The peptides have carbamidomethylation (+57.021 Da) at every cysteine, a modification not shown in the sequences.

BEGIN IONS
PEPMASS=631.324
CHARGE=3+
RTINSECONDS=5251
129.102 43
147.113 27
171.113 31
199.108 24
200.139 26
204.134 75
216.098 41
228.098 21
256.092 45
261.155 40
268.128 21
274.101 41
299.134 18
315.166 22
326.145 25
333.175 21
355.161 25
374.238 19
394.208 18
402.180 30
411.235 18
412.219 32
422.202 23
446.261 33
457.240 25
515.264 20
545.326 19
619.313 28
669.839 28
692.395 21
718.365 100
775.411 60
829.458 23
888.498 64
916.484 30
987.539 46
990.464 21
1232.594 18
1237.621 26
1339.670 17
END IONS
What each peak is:
718.37	y13(2+)
204.13	y2
129.10	y1-H2O
216.10	int TN
446.26	y4
171.11	int PT-CO
916.48	y8
669.84	y12(2+)
619.31	y11(2+)
147.11	y1
1237.62	y11
326.15	b4-H2O
457.24	b5
199.11	int PT
829.46	y7
315.17	y3-H2O
692.40	y6
333.18	y3
545.33	y5
Top hit: AGTNLPTSYASHFVLEGK, probability 99%
Modifications: none
Elemental formula: C85H130N22O27
Backbone bonds with an ion: 11 of 17
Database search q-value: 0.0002
Neutral mass: 1890.950 Da

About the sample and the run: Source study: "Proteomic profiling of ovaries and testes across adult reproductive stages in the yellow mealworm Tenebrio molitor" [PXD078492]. Sample: Tenebrio molitor. The sample: material: ovary; time: 1 days post-eclosion. Digestion: trypsin. Fragmentation was carried out by HCD, with Q Exactive HF as the instrument.